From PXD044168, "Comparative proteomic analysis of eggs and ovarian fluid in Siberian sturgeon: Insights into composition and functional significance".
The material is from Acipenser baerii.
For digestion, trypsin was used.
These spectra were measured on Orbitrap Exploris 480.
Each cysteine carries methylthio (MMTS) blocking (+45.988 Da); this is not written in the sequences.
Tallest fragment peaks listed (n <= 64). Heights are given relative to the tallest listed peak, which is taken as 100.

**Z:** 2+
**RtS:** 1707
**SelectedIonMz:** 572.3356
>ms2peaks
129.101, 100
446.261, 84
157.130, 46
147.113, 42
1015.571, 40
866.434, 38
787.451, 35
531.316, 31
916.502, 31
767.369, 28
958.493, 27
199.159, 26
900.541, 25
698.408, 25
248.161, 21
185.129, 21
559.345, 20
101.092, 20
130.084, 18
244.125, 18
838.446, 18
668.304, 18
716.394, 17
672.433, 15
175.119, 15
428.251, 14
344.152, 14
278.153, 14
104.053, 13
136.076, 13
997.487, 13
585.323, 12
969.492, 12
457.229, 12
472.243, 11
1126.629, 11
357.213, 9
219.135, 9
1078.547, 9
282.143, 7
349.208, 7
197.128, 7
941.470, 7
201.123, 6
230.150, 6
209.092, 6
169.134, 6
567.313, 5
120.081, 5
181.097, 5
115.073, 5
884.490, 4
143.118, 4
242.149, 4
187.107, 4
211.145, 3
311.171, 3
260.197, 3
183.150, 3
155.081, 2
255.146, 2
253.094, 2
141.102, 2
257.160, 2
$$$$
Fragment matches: y1-H2O at 129.101, y1-NH3 at 130.084, y1 at 147.113, y2-H2O at 230.150, y2 at 248.161, y3 at 349.208, b3 at 357.213, y4-H2O at 428.251, y4 at 446.261, int(DIDI) at 457.229, b4 at 472.243, y5 at 559.345, b5-H2O at 567.313, b5 at 585.323, y6 at 672.433, b6 at 698.408, y7 at 787.451, y8 at 900.541, y9 at 1015.571
Putative IDs: {"KDIDILPTTK": "99%"}
PTMs: none
Monoisotopic mass: 1142.6547 Da
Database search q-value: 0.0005
Observed mass: 1142.657 Da
Termini: one end was not made by the enzyme
Order not fixed by the main ion series: none